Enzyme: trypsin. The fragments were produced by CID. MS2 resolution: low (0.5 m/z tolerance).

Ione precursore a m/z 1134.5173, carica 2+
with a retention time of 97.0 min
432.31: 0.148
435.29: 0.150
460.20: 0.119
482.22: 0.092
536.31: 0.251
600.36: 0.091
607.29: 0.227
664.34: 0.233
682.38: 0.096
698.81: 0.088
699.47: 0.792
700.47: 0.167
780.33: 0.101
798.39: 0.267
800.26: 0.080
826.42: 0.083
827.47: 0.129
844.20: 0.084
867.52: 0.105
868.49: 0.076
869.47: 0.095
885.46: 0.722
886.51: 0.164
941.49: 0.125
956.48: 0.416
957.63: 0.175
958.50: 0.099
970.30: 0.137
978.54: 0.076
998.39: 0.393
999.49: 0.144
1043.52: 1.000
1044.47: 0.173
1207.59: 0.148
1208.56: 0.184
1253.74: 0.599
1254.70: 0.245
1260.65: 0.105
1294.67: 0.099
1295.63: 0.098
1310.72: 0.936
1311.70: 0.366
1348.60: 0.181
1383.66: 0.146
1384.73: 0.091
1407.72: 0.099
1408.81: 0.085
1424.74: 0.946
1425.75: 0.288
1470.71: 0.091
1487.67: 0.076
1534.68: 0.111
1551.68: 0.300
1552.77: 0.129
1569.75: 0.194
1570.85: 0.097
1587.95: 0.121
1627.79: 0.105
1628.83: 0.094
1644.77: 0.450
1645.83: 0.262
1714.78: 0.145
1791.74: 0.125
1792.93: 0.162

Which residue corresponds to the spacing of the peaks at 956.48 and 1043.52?
Peak-to-peak difference 87.04; matches serine (S), residue mass 87.03.

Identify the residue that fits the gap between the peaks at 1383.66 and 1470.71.
The peaks are 87.05 apart, matching serine (S) with residue mass 87.03.

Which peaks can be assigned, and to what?
* 435.29 = y4
* 536.31 = y5
* 699.47 = y6
* 798.39 = y7
* 885.46 = y8
* 956.48 = y9
* 1043.52 = y10
* 1253.74 = y12
* 1310.72 = y13
* 1424.74 = y14
* 1644.77 = y16
* 1791.74 = y17
* 1383.66 = b14
* 1470.71 = b15
* 1569.75 = b16
* 682.38 = y6-NH3
* 780.33 = y7-H2O
* 867.52 = y8-H2O
* 1407.72 = y14-NH3
* 1627.79 = y16-NH3
* 460.20 = b5-NH3
* 607.29 = b6-NH3
* 664.34 = b7-NH3
* 826.42 = b8-H2O
* 827.47 = b8-NH3
* 941.49 = b9-NH3
* 998.39 = b10-NH3
* 1207.59 = b12-H2O
* 1208.56 = b12-NH3
* 1294.67 = b13-H2O
* 1551.68 = b16-H2O
* 1714.78 = b17-H2O
* 700.47 = y6 iso1
* 886.51 = y8 iso1
* 957.63 = y9 iso1
* 999.49 = b10-NH3 iso1
* 1044.47 = y10 iso1
* 1254.70 = y12 iso1
* 1295.63 = b13-H2O iso1
* 1311.70 = y13 iso1
* 1384.73 = b14 iso1
* 1408.81 = y14-NH3 iso1
* 1425.75 = y14 iso1
* 1552.77 = b16-H2O iso1
* 1570.85 = b16 iso1
* 1628.83 = y16-NH3 iso1
* 1645.83 = y16 iso1
* 1792.93 = y17 iso1

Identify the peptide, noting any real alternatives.
* QGGAYM[Oxidation]GYNGPLSASVYTSNSK | 0.99

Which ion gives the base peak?
Assignment for m/z 1043.52: y10, i.e. the last 10 residues (SASVYTSNSK), charge 1+.

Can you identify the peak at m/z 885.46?
Identity of m/z 885.46: y8 - the last 8 residues (SVYTSNSK), charge 1+.

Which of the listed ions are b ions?
b14, b15 and b16.

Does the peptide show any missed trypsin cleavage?
None present.